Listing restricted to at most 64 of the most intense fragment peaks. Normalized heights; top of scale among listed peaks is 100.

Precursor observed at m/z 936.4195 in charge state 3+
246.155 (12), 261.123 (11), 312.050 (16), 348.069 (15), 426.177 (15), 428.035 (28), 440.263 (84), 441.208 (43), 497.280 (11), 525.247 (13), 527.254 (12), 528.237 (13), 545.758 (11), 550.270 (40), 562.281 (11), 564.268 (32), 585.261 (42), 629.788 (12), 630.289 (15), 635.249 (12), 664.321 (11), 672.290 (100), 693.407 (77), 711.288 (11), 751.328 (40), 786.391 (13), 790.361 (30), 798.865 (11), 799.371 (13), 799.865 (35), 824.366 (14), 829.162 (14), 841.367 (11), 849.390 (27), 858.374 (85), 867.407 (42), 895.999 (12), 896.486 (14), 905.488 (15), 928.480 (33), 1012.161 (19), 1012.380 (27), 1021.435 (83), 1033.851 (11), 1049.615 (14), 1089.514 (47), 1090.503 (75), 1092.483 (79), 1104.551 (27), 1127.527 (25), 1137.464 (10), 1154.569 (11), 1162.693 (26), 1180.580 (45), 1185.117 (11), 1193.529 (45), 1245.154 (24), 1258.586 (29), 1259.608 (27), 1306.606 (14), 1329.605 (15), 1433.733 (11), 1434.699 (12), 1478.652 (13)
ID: IGPGQHYNPYMAGDLTAYWSGSHEK[Formyl]
Confidence in the match: highly likely
Modified residues: formylation on K25; Mass error: -2.8 ppm; Cleavages seen: 13 of 24; From protein: Cytochrome c1 (CCNA_00507, A0A0H3C704); Location: 176-200; Taxon: Caulobacter vibrioides; Residues whose order the peaks leave open: I1-N8, P9-Y10, G13-D14, H23-K25
Ion assignments: 261.123 int. PY | 441.208 y(3) | 528.237 y(4) | 564.268 b(10)++ | 585.261 y(5) | 629.788 b(11)++ | 630.289 b(11)++ isotope | 635.249 int. PYMAGD | 672.290 y(6) | 751.328 b(14)++ | 798.865 b(15)-H2O++ | 799.371 b(15)-NH3++ | 849.390 b(8)-H2O | 858.374 y(7) | 867.407 b(8) | 1021.435 y(8) | 1092.483 y(9) | 1127.527 b(10) | 1193.529 y(10) | 1258.586 b(11) | 1306.606 y(11) | 1329.605 b(12) | 1478.652 y(13)

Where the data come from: The analysed material came from Caulobacter vibrioides NA1000. Experimental condition: strain: NA1000; material: cells; genotype: wild type; time: exponential phase; medium: PYE; extract: SCX fraction, IMAC phosphopeptide enrichment. Proteolytic enzyme: trypsin. Note that the data were acquired on Q Exactive with HCD fragmentation.